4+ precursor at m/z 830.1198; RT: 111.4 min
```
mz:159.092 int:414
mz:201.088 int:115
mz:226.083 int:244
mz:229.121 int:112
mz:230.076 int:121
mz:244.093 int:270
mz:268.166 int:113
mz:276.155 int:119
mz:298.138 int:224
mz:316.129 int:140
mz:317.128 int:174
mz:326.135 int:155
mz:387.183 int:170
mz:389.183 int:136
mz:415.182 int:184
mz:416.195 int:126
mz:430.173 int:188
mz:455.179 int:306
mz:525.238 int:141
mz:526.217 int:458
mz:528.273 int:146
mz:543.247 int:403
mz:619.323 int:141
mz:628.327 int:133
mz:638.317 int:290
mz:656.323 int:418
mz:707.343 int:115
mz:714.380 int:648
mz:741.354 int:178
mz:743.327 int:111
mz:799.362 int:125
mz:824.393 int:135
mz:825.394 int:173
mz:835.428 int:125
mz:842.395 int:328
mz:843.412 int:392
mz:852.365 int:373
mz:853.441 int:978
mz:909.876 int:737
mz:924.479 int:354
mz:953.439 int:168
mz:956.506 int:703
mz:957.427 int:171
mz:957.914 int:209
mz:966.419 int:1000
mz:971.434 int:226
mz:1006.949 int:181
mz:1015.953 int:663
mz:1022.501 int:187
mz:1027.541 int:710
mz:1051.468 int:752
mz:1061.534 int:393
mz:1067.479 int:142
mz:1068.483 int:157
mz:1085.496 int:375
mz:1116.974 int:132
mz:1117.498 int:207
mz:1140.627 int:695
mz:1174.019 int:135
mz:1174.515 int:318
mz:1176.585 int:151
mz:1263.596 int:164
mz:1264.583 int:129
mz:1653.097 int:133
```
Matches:
1. QDVEALWENMAVIDC(cys)FASDHAPHTLEEK	90%
Calculated monoisotopic mass: 3316.4475 Da
Precursor mass error: +0.8 ppm
Intensity explained: 73%
Taxon: Homo sapiens
Observed mass: 3316.450 Da
Residues whose order the peaks leave open: Q1-D2, V3-A5, F16-A17, P22-H23, T24-E26, E27-K28
Fragment annotation:
- 159.092: imm(W)
- 201.088: internal EA
- 226.083: b2-H2O
- 244.093: b2
- 276.155: y2
- 316.129: internal WE
- 317.128: internal NMA
- 326.135: b3-NH3
- 387.183: y3-H2O
- 415.182: internal DVEA
- 416.195: internal NMAV
- 430.173: internal WEN
- 455.179: b4-NH3
- 525.238: b5-H2O
- 526.217: b5-NH3
- 543.247: b5
- 619.323: y5
- 628.327: a6
- 638.317: b6-H2O
- 656.323: b6
- 741.354: y13^2
- 824.393: b7-H2O
- 825.394: b7-NH3
- 835.428: y7-H2O
- 842.395: b7
- 852.365: y14^2
- 853.441: y7
- 909.876: y15^2
- 924.479: y8
- 953.439: b8-H2O
- 957.427: y16-H2O^2
- 957.914: y16-NH3^2
- 966.419: y16^2
- 971.434: b8
- 1006.949: y17-H2O^2
- 1015.953: y17^2
- 1051.468: y18^2
- 1061.534: y9
- 1067.479: b9-H2O
- 1068.483: b9-NH3
- 1085.496: b9
- 1116.974: y19^2
- 1174.019: y20^2
- 1174.515: y20^2 isotope
- 1176.585: y10
- 1263.596: y11

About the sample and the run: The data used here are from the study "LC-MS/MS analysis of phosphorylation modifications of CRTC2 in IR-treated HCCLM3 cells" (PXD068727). The biological source of the sample is Homo sapiens. Conditions of this sample: strain: HCCLM3; material: cells; treatment: ionizing irradiation; extract: CRTC2 pull-down, tryptic digest. Peptides were produced with trypsin as the protease. The measurements used Orbitrap Eclipse as the mass spectrometer and HCD for fragmentation.